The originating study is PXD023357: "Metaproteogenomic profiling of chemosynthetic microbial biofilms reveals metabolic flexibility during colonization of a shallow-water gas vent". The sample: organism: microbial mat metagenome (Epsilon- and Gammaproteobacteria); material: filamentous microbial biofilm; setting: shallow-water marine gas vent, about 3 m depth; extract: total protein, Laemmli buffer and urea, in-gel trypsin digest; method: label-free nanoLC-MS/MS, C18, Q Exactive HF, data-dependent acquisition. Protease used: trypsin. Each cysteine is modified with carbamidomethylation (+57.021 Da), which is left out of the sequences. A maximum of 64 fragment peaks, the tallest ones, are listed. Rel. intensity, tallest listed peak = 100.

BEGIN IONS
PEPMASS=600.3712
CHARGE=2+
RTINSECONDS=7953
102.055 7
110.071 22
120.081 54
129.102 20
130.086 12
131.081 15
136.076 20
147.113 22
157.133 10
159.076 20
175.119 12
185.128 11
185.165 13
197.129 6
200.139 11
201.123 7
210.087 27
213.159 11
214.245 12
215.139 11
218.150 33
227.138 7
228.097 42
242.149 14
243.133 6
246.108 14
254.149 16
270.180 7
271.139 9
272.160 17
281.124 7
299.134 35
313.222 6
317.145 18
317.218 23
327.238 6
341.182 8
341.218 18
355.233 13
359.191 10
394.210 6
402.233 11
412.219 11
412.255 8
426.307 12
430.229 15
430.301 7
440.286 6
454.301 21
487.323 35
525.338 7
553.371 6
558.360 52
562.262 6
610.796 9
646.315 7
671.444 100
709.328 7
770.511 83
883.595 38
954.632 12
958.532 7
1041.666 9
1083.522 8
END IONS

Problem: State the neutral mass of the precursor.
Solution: Subtract 1.00728 from the m/z and multiply the result by 2: 1198.728 Da.

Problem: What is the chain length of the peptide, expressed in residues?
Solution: 13 residues.

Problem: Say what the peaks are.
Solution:
m/z 147.11: y1
m/z 218.15: y2
m/z 317.22: y3
m/z 430.30: y4
m/z 487.32: y5
m/z 558.36: y6
m/z 671.44: y7
m/z 770.51: y8
m/z 883.60: y9
m/z 954.63: y10
m/z 1041.67: y11
m/z 159.08: b2
m/z 246.11: b3
m/z 317.15: b4
m/z 430.23: b5
m/z 129.10: y1-18
m/z 130.09: y1-17
m/z 200.14: y2-18
m/z 201.12: y2-17
m/z 228.10: b3-18
m/z 299.13: b4-18
m/z 412.22: b5-18
m/z 131.08: a2
m/z 402.23: a5
m/z 157.13: internal AL-28
m/z 185.13: internal AL
m/z 185.17: internal LV-28
m/z 213.16: internal LV
m/z 242.15: internal LAG
m/z 254.15: internal SAL-18
m/z 270.18: internal GLV
m/z 272.16: internal SAL
m/z 341.22: internal VLAG
m/z 355.23: internal LAGL
m/z 359.19: internal SSAL

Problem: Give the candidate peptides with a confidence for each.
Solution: ASSALVLAGLVAK
Match probability: 0.99
Other possibilities: none

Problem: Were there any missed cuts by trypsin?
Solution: None present.

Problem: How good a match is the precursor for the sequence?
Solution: theoretical_mz=600.3715; error=-0.6 ppm.